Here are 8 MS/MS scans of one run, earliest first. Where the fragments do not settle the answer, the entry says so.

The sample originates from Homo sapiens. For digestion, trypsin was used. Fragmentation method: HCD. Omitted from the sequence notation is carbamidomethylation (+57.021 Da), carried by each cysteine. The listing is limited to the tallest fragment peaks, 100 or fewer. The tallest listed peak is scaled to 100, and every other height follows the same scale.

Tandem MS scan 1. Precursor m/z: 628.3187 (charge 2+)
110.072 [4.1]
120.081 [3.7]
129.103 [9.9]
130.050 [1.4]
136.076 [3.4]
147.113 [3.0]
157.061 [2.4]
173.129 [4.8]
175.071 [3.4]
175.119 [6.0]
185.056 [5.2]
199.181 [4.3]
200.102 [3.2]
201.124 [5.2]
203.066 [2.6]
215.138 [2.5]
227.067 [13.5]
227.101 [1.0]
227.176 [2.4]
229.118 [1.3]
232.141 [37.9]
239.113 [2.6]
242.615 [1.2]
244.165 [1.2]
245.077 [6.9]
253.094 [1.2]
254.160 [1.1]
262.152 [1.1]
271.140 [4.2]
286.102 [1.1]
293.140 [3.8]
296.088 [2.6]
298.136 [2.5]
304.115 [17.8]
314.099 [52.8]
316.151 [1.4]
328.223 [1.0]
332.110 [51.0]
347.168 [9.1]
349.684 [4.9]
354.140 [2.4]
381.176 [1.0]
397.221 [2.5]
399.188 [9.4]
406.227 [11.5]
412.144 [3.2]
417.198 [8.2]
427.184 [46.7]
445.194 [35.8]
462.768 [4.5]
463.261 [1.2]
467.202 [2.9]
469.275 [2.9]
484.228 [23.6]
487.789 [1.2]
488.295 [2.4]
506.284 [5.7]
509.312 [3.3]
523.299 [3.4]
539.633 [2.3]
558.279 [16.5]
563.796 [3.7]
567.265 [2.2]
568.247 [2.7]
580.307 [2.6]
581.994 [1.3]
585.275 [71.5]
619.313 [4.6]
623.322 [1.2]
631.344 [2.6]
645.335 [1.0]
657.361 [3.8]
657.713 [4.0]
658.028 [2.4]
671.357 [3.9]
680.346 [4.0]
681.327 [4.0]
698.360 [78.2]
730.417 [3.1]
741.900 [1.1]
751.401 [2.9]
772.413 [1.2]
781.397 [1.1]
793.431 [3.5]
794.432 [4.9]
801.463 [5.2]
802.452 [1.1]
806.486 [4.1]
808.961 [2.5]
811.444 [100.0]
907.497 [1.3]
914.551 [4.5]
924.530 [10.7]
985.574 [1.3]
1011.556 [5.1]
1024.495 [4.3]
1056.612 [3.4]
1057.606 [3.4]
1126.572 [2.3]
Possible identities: {"[+42.0106]-SDSILLTHDGR": "99%"}
Backbone bonds with an ion: 10 of 10 | Protein's organism: Homo sapiens | Residues whose order the peaks leave open: none
Fragment ions: 110.072 immonium H | 130.050 b1 | 173.129 int. SI-CO | 175.071 int. DS-CO | 175.119 y1 | 185.056 int. DS-H2O | 199.181 int. IL-CO | 201.124 int. SI | 203.066 int. DS | 215.138 int. LT | 227.067 b2-H2O | 227.176 int. IL | 232.141 y2 | 239.113 int. TH | 245.077 b2 | 253.094 int. HD | 293.140 y5(2+) | 304.115 a3 | 314.099 b3-H2O | 316.151 int. DSI | 328.223 int. LLT | 332.110 b3 | 347.168 y3 | 349.684 y6(2+) | 354.140 int. THD | 397.221 y7-H2O(2+) | 406.227 y7(2+) | 417.198 a4 | 427.184 b4-H2O | 445.194 b4 | 462.768 y8(2+) | 467.202 y4-NH3 | 484.228 y4 | 506.284 y9(2+) | 558.279 b5 | 563.796 y10(2+) | 567.265 y5-H2O | 568.247 y5-NH3 | 585.275 y5 | 619.313 parent-H2O(2+) | 671.357 b6 | 680.346 y6-H2O | 681.327 y6-NH3 | 698.360 y6 | 772.413 b7 | 793.431 y7-H2O | 811.444 y7 | 907.497 y8-NH3 | 924.530 y8 | 1011.556 y9 | 1024.495 b9

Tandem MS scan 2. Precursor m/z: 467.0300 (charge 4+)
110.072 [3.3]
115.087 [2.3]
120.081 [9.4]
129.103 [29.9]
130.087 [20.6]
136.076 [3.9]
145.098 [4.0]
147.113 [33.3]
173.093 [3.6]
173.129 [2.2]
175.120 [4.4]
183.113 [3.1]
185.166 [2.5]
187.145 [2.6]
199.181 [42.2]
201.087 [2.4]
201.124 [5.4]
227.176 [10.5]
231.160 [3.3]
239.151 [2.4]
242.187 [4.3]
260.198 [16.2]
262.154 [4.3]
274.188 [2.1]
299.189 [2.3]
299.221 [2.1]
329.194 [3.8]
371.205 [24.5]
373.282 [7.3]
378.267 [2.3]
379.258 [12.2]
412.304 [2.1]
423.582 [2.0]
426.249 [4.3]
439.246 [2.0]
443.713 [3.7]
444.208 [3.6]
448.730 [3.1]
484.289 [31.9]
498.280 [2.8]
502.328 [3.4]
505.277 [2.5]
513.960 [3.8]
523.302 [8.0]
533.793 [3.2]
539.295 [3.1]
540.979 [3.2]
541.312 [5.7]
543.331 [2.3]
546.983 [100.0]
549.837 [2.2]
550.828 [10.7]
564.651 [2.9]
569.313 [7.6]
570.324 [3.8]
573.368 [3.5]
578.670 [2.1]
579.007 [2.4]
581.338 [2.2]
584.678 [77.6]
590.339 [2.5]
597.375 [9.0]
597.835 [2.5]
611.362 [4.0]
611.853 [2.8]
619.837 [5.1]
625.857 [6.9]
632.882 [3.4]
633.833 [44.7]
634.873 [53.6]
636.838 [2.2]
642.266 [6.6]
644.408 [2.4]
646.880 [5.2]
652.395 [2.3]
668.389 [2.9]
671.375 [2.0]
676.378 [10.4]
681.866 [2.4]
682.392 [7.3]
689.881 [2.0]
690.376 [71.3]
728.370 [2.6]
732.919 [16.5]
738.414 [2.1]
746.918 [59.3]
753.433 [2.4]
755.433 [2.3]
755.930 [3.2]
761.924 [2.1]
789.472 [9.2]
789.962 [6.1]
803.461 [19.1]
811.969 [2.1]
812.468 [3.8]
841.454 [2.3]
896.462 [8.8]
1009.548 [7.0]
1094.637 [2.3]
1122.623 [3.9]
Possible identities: {"LLVRDPAQRATAAELLK": "99%"}
Backbone bonds with an ion: 11 of 16 | Protein's organism: Homo sapiens | Residues whose order the peaks leave open: R4-D5, P6-A7, Q8-T11
Fragment ions: 129.103 y1-H2O | 130.087 y1-NH3 | 145.098 int. AT-CO | 147.113 y1 | 173.093 int. AT | 187.145 y3(2+) | 199.181 a2 | 201.087 int. AE | 227.176 b2 | 242.187 y2-H2O | 260.198 y2 | 299.189 b5(2+) | 329.194 int. RAT | 371.205 int. VRD | 373.282 y3 | 423.582 y12(3+) | 484.289 int. LVRD | 498.280 b14(3+) | 502.328 y4 | 513.960 y14(3+) | 546.983 y15(3+) | 550.828 y10(2+) | 573.368 y5 | 584.678 y16(3+) | 597.375 b5 | 611.362 b11(2+) | 634.873 y12(2+) | 646.880 b12(2+) | 682.392 b13(2+) | 746.918 b14(2+) | 761.924 y14-NH3(2+) | 803.461 b15(2+)

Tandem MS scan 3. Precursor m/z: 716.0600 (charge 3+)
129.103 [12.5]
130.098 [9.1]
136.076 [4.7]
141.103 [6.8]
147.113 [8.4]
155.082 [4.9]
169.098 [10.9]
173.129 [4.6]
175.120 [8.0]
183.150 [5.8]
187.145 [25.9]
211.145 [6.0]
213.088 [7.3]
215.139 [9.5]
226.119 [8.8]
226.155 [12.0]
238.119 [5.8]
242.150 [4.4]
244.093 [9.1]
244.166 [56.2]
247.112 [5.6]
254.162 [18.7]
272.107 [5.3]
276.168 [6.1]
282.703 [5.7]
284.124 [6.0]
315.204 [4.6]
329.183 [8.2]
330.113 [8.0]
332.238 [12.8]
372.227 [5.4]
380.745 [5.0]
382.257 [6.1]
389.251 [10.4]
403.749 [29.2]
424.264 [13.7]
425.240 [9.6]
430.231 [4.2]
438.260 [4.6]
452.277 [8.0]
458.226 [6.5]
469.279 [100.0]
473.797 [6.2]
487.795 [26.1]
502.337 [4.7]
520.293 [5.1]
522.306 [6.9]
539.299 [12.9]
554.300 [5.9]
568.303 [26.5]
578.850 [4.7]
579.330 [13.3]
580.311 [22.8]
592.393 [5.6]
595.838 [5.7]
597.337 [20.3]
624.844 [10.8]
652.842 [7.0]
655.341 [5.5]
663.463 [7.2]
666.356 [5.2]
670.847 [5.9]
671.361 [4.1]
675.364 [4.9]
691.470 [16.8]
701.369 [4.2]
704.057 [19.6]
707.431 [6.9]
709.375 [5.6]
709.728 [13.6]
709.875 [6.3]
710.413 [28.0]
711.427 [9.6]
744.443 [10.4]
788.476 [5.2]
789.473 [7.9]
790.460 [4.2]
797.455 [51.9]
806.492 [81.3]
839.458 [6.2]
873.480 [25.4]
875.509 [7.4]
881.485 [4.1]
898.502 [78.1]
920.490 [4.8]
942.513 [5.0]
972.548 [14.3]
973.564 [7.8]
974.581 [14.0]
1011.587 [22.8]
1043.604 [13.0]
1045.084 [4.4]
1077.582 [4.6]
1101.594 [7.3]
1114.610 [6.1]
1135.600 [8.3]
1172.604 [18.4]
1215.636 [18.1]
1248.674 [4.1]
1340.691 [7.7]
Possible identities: {"RPKPLVDPACITSIQPGAPK selected as M+1": "90%"}
Backbone bonds with an ion: 16 of 19 | Protein's organism: Homo sapiens | Residues whose order the peaks leave open: R1-P2, P4-L5, S13-I14
Fragment ions: 129.103 y1-H2O | 141.103 int. PA-CO | 147.113 y1 | 155.082 int. PG | 169.098 int. PA | 183.150 int. PL-CO | 187.145 int. IT-CO | 211.145 int. PL | 213.088 int. DP | 215.139 int. IT | 226.119 int. QP | 226.155 y2-H2O | 242.150 int. IQ | 244.166 y2 | 254.162 b2 | 284.124 int. DPA | 315.204 y3 | 329.183 int. SIQ | 372.227 y4 | 382.257 b3 | 403.749 b7(2+) | 425.240 int. PLVD | 430.231 int. TSIQ | 452.277 b8(2+) | 469.279 y5 | 487.795 b9(2+) | 580.311 y6-NH3 | 592.393 b5 | 597.337 y6 | 691.470 b6 | 709.728 parent-H2O(3+) | 709.875 b13-NH3(2+) | 788.476 b7-H2O | 789.473 b7-H2O iso1 | 797.455 y8 | 806.492 b7 | 898.502 y9 | 942.513 b18-H2O(2+) | 974.581 b9 | 1011.587 y10

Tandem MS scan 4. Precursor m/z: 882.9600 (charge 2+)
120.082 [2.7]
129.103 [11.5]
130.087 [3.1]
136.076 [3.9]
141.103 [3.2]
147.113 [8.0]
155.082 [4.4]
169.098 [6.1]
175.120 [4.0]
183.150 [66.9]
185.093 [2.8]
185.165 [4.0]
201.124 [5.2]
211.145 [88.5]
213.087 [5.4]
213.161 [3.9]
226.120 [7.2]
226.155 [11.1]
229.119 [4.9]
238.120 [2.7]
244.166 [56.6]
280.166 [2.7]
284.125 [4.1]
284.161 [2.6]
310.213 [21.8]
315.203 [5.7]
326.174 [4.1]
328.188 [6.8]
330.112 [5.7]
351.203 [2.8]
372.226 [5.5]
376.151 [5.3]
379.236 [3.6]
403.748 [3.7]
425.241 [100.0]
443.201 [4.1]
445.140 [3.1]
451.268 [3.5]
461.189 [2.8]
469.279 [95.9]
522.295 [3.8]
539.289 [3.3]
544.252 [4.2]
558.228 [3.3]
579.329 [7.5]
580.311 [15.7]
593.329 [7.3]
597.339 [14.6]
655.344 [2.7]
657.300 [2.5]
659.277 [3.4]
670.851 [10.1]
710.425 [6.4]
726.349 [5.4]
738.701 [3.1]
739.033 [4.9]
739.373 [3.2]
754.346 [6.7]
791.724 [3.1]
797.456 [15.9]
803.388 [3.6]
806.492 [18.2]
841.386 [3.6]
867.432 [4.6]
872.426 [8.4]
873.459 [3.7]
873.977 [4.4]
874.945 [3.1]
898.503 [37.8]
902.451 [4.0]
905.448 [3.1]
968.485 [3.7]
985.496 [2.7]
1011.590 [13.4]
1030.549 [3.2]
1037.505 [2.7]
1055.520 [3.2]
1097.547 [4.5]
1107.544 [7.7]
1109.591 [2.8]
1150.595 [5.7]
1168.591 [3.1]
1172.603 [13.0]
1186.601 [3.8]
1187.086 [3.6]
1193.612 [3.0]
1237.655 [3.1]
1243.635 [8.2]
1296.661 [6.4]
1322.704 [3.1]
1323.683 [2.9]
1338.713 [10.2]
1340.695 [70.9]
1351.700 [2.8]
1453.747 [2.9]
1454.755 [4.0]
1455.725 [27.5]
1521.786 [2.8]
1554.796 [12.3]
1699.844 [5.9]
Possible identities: {"PLVDPACITSIQ[+0.9840]PGAPK": "70%", "PLVDPACITSIQPGAPK selected as M+1": "15%"}
Protein's organism: Homo sapiens
Fragment ions (best match): 129.103 y1-H2O | 130.087 y1-NH3 | 141.103 int. PA-CO | 147.113 y1 | 155.082 int. PG | 169.098 int. PA | 183.150 a2 | 185.093 int. DP-CO | 185.165 int. LV-CO | 201.124 int. SI | 211.145 b2 | 213.087 int. DP | 213.161 int. LV | 226.120 int. PGA | 226.155 y2-H2O | 244.166 y2 | 284.125 int. DPA | 310.213 b3 | 315.203 y3 | 328.188 int. LVD | 372.226 y4 | 425.241 b4 | 469.279 y5 | 522.295 b5 | 593.329 b6 | 670.851 y13(2+) | 1172.603 y11 | 1243.635 y12 | 1296.661 b12 | 1340.695 y13 | 1455.725 y14 | 1554.796 y15

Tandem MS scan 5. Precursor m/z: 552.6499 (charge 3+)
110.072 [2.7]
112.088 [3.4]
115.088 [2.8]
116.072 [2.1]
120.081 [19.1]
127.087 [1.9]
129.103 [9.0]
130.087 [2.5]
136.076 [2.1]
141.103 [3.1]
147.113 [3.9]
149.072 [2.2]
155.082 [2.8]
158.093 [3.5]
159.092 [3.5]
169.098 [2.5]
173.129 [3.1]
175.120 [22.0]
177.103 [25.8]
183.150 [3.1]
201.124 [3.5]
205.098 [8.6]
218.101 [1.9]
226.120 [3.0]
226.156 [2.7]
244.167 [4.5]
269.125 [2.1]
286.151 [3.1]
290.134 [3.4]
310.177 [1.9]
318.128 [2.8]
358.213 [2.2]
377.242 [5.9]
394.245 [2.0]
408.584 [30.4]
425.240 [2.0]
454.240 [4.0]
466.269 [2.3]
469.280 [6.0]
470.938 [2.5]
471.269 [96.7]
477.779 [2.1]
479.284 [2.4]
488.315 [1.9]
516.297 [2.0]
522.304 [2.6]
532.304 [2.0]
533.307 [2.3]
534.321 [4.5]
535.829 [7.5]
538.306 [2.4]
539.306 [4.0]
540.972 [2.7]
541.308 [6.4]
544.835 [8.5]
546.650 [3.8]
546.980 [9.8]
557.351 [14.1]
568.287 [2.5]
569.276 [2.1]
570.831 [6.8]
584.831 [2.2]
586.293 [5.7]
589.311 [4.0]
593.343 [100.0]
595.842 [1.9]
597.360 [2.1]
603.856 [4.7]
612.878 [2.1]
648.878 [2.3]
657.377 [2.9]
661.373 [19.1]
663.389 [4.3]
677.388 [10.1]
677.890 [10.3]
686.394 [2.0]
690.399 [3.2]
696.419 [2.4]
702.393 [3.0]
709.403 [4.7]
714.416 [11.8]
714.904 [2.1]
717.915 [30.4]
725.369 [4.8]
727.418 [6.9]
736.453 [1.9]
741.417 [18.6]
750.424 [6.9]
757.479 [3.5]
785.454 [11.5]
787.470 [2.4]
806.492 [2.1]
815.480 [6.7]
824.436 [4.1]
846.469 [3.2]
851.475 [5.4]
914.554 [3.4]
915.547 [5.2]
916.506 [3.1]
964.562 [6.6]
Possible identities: {"GFLDRLLVRDPAQR": "99%"}
Backbone bonds with an ion: 9 of 13 | Protein's organism: Homo sapiens | Residues whose order the peaks leave open: G1-F2, L3-R5, P11-A12
Fragment ions: 112.088 immonium R-NH3 | 120.081 immonium F | 141.103 int. PA-CO | 158.093 y1-NH3 | 169.098 int. PA | 175.120 y1 | 177.103 a2 | 205.098 b2 | 286.151 y2-NH3 | 454.240 y4-NH3 | 471.269 y4 | 477.779 y8(2+) | 534.321 y9(2+) | 535.829 b9(2+) | 546.650 parent-H2O(3+) | 546.980 parent-NH3(3+) | 568.287 y5-H2O | 584.831 b10-NH3(2+) | 586.293 y5 | 589.311 b5 | 593.343 b10(2+) | 603.856 y10-NH3(2+) | 661.373 y11-NH3(2+) | 677.388 b12(2+) | 677.890 b12(2+) iso1 | 702.393 b6 | 717.915 y12-NH3(2+) | 725.369 y6-NH3 | 741.417 b13(2+) | 815.480 b7 | 824.436 y7-NH3 | 914.554 b8

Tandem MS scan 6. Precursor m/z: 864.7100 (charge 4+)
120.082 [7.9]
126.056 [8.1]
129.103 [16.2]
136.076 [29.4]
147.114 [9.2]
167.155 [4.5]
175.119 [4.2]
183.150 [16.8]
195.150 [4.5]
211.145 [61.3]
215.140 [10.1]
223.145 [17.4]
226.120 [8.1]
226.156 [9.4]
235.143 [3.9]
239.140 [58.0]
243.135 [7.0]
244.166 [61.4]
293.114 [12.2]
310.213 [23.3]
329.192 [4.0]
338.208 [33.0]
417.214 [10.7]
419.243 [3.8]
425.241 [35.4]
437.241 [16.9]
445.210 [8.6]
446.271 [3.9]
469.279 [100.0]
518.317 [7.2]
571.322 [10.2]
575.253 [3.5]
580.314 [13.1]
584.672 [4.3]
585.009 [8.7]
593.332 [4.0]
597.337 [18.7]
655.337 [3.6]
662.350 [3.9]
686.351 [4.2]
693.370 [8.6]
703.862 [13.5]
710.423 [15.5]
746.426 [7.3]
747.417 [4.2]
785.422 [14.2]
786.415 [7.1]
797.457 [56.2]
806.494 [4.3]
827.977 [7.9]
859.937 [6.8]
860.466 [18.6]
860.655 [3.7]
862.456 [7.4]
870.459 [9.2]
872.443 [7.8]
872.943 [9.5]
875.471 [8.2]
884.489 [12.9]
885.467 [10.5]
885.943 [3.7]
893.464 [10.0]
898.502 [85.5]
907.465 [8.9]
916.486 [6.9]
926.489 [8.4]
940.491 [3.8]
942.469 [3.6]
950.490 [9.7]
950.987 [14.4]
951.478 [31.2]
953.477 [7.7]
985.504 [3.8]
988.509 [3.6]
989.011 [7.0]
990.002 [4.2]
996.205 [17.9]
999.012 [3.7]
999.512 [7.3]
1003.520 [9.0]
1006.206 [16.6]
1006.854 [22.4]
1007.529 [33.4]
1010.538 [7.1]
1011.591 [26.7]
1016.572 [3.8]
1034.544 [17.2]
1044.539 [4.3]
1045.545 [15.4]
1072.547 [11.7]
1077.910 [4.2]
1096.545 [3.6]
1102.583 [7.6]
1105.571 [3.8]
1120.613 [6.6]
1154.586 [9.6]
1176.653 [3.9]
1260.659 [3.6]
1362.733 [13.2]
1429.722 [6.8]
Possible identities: {"[-17.0265]-QWQSLIEESARRPKPLVDPACITSIQPGAPK": "90%"}
Backbone bonds with an ion: 8 of 30 | Protein's organism: Homo sapiens | Residues whose order the peaks leave open: Q1-C21, P27-A29
Fragment ions: 129.103 y1-H2O | 147.114 y1 | 226.120 int. PGA | 226.156 y2-H2O | 235.143 y5(2+) | 244.166 y2 | 310.213 int. PLV | 425.241 int. PLVD | 469.279 y5 | 580.314 y6-NH3 | 593.332 int. PLVDPA | 597.337 y6 | 710.423 y7 | 797.457 y8 | 898.502 y9 | 1011.591 y10 | 1154.586 y11-NH3

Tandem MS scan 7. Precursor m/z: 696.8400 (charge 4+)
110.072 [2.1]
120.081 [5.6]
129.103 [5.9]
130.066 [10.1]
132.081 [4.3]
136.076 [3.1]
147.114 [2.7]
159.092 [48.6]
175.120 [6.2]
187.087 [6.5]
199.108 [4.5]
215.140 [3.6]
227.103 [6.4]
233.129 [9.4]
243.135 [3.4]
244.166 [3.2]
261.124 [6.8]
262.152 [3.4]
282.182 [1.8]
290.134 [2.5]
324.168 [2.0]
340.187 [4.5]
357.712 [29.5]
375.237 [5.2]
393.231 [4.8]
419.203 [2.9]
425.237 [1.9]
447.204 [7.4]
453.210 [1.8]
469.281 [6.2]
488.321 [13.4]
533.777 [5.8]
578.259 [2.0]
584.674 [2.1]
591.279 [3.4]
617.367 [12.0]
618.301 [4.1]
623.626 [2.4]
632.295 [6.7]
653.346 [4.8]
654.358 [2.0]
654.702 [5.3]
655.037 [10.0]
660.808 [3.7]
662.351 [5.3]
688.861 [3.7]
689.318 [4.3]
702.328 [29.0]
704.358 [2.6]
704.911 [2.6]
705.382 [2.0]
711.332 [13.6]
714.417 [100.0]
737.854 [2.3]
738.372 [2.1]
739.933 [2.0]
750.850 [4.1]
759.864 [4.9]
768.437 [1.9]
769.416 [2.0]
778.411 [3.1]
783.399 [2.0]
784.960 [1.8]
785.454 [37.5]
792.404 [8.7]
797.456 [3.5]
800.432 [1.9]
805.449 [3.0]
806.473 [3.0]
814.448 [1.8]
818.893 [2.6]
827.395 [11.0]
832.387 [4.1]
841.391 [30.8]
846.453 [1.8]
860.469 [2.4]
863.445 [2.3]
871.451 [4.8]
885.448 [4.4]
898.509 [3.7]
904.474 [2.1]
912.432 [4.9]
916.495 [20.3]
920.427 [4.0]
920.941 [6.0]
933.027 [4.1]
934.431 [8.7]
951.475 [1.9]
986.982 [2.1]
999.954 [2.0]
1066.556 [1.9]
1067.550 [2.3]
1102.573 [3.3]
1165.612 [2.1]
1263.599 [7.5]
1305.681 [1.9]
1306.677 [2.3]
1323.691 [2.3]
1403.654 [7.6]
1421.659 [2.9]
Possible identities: {"LAGINPCTETFTGTLQ[+0.9840]YMAPEIIDK": "70%", "LAGIN[+0.9840]PCTETFTGTLQYMAPEIIDK": "10%", "LAGINPCTETFTGTLQYMAPEIIDK selected as M+1": "10%"}
Protein's organism: Homo sapiens
Fragment ions (best match): 120.081 immonium F | 129.103 y1-H2O | 136.076 immonium Y | 147.114 y1 | 357.712 y6(2+) | 393.231 y7(2+) | 469.281 b5 | 488.321 y4 | 617.367 y5 | 714.417 y6 | 768.437 y7-NH3 | 785.454 y7 | 916.495 y8 | 1263.599 y22-NH3(2+)

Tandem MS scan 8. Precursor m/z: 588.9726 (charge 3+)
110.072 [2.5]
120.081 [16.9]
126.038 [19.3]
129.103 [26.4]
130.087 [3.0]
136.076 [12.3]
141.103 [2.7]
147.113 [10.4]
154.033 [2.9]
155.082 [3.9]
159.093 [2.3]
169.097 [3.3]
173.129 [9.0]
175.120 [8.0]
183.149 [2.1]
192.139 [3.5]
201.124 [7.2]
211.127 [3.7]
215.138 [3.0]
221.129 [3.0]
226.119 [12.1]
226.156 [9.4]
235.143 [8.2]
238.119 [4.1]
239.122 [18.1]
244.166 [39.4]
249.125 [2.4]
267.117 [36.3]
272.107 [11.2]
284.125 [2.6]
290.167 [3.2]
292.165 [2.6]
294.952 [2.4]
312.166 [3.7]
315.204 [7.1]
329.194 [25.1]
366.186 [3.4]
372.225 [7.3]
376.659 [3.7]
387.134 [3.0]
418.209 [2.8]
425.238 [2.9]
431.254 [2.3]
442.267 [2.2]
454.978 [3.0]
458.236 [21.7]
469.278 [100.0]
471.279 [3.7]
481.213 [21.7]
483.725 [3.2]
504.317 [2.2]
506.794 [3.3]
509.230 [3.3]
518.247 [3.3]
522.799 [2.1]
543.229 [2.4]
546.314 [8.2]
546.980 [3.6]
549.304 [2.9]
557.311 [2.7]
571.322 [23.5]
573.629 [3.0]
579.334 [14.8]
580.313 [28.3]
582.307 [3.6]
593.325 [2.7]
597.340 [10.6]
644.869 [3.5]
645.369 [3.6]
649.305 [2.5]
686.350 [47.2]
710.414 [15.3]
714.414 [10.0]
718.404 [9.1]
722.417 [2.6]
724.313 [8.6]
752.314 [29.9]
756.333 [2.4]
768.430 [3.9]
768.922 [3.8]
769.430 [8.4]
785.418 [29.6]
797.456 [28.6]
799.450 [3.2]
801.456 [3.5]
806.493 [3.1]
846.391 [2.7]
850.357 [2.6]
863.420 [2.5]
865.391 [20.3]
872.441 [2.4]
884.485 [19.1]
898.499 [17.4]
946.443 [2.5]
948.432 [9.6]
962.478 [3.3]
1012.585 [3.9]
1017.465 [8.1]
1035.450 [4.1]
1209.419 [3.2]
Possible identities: {"PLVDPACITSIQPGAPK selected as M+1": "90%"}
Backbone bonds with an ion: 11 of 16 | Protein's organism: Homo sapiens | Residues whose order the peaks leave open: P1-D4, P5-A6, C7-I8
Fragment ions: 129.103 y1-H2O | 130.087 y1-NH3 | 147.113 y1 | 183.149 a2 | 226.119 int. PGA | 226.156 y2-H2O | 235.143 y5(2+) | 244.166 y2 | 284.125 int. DPA | 315.204 y3 | 372.225 y4 | 425.238 b4 | 469.278 y5 | 580.313 y6-NH3 | 593.325 b6 | 597.340 y6 | 710.414 y7 | 797.456 y8 | 898.499 y9